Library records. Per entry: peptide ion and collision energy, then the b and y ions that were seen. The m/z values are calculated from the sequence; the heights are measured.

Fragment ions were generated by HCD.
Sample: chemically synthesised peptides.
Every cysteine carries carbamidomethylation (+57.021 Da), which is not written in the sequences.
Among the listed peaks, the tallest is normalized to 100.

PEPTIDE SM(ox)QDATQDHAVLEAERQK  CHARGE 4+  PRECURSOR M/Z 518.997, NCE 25
147.113 7 y1
235.075 53 b2
316.180 13 y5++
363.133 7 b3
394.219 13 y10+++
437.243 7 y7++
508.930 33 y13+++
522.296 20 y9++
532.609 27 y14+++
570.952 67 y15+++
590.825 7 y10++
613.638 100 y16+++
631.352 7 y5
648.339 20 y11++
712.368 20 y12++
760.395 20 y6
762.892 20 y13++
798.410 13 y14++
855.924 20 y15++

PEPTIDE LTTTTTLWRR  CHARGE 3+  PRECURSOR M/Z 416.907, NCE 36
175.119 100 y1
215.139 29 b2
315.695 6 y4++
331.220 5 y2
366.219 6 y5++
416.743 35 y6++
467.267 39 y7++
517.299 13 y3
517.791 93 y8++
518.282 53 b5
568.315 75 y9++
630.383 6 y4
731.431 11 y5
832.479 12 y6
933.526 11 y7

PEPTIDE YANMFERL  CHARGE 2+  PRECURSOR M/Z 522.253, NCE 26
132.102 2 y1
235.108 45 b2
288.203 6 y2
348.181 2 y5++
349.151 29 b3
405.202 6 y6++
417.246 15 y3
456.705 2 b7++
480.191 3 b4
564.314 54 y4
695.354 31 y5
809.397 100 y6
880.435 36 y7

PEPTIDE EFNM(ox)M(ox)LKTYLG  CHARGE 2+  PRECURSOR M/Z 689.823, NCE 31
189.123 100 y2
277.118 14 b2
352.187 7 y3
391.161 11 b3
453.234 4 y4
463.709 3 b7++
514.233 18 b8++
538.197 5 b4
551.767 7 y9++
581.329 35 y5
595.765 4 b9++
685.232 6 b5
694.413 12 y6
798.316 12 b6
841.449 11 y7
926.411 6 b7
988.484 5 y8
1027.459 18 b8
1102.527 7 y9
1190.522 15 b9

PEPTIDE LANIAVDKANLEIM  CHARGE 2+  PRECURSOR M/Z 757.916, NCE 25
150.058 28 y1
185.128 15 b2
263.142 88 y2
299.171 81 b3
392.185 9 y3
412.255 40 b4
483.293 31 b5
505.269 1 y4
505.785 14 b10++
562.327 28 b11++
582.361 24 b6
619.312 2 y5
626.848 100 b12++
683.390 18 b13++
690.349 2 y6
697.388 9 b7
818.444 6 y7
825.483 5 b8
896.520 10 b9
933.471 27 y8
1010.563 23 b10
1032.539 40 y9
1103.577 73 y10
1123.647 26 b11
1216.661 8 y11
1252.690 99 b12
1330.703 4 y12
1365.774 5 b13

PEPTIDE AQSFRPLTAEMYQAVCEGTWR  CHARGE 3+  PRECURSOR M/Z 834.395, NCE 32
175.119 19 y1
200.103 21 b2
287.135 3 b3
361.198 11 y2
404.674 7 y6++
451.248 4 b8++
454.208 3 y7++
462.246 8 y3
486.767 10 b9++
519.267 44 y4
551.288 33 b10++
590.305 12 b5
616.808 12 b11++
648.310 27 y5
698.340 8 b12++
762.369 4 b13++
797.888 9 b14++
800.441 9 b7
808.341 98 y6
901.489 11 b8
907.409 80 y7
972.526 20 b9
978.446 100 y8
1101.569 80 b10
1106.505 42 y9
1151.541 15 y19++
1232.609 66 b11
1269.568 23 y10
1395.673 24 b12
1400.609 6 y11
1523.731 3 b13

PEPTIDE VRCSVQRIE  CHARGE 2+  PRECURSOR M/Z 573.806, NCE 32
148.060 28 y1
256.177 11 b2
417.246 9 y3
443.737 100 b7++
500.279 32 b8++
524.272 9 y8++
545.304 16 y4
602.308 26 b5
730.366 21 b6
731.405 21 y6
891.435 68 y7

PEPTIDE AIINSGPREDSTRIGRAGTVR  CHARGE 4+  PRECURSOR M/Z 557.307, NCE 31
185.128 15 b2
391.899 54 y11+++
430.241 15 y12+++
643.672 38 y18+++
681.367 100 y19+++
1053.532 8 b10

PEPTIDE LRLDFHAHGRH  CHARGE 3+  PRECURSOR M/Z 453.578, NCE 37
156.077 53 y1
185.103 8 y3++
253.633 15 y4++
270.192 7 b2
289.151 14 y5++
312.178 1 y2
357.681 6 y6++
369.199 58 y3
383.277 2 b3
391.719 9 b6++
427.238 2 b7++
431.215 4 y7++
495.767 2 b8++
498.303 100 b4
506.258 35 y4
545.271 1 y9++
577.295 33 y5
645.372 50 b5
714.354 2 y6
782.431 9 b6
853.468 7 b7

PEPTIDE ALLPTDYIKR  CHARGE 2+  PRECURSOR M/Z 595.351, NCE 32
175.119 9 y1
185.128 47 b2
298.213 6 b3
303.214 2 y2
398.222 3 y6++
416.298 2 y3
446.748 80 y7++
503.290 21 y8++
579.361 11 y4
694.388 12 y5
795.436 16 y6
892.489 100 y7
1005.573 10 y8

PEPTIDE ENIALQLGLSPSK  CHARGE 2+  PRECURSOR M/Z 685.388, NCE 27
147.113 4 y1
234.145 4 y2
244.093 64 b2
331.198 44 y3
357.177 31 b3
415.243 2 y8++
418.230 41 y4
428.214 21 b4
471.785 2 y9++
531.314 7 y5
541.298 9 b5
563.845 4 y11++
588.335 56 y6
669.357 6 b6
701.419 50 y7
782.441 6 b7
829.478 67 y8
839.462 4 b8
942.562 80 y9
952.546 5 b9
1013.599 100 y10
1039.578 3 b10
1126.683 23 y11